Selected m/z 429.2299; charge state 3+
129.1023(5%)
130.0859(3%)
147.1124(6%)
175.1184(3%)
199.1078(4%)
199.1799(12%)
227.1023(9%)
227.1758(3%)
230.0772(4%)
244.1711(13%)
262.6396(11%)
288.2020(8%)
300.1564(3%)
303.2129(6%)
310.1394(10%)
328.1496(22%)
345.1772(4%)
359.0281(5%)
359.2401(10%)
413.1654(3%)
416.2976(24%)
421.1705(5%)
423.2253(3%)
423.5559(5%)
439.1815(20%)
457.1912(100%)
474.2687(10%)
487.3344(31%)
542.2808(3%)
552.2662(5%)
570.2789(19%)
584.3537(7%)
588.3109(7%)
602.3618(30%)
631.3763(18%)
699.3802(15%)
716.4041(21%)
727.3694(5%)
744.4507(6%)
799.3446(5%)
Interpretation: TPEERVEAVQK (highly likely)
PTMs: none | Theoretical neutral mass: 1284.6674 Da | Intensity explained: 39% | Cleavages seen: 4 of 10 | Protein: Uncharacterized protein (SMACR_06878, A0A8S8ZZD0) | Location: 72-82 | Measured neutral mass: 1284.668 Da | Order not fixed by the main ion series: T1-P2, R5-Q10
Annotation: {"b4": 457.19, "b3": 328.15, "b4-H2O": 439.18, "b3-H2O": 310.14, "int(PE)": 227.10, "y1": 147.11, "y1-H2O": 129.10, "p-NH3³⁺": 423.56, "b2": 199.11, "y1-NH3": 130.09, "p-H2O³⁺": 423.23, "a3": 300.16}

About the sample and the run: The biological material was derived from Sordaria macrospora. Sample conditions: strain: R19027 (wild type); genotype: wild type; genome: PRJNA391581; material: mycelium; time: 7 days; medium: BMM liquid medium; method: trypsin digestion, pH 8. Proteolysis was carried out with trypsin.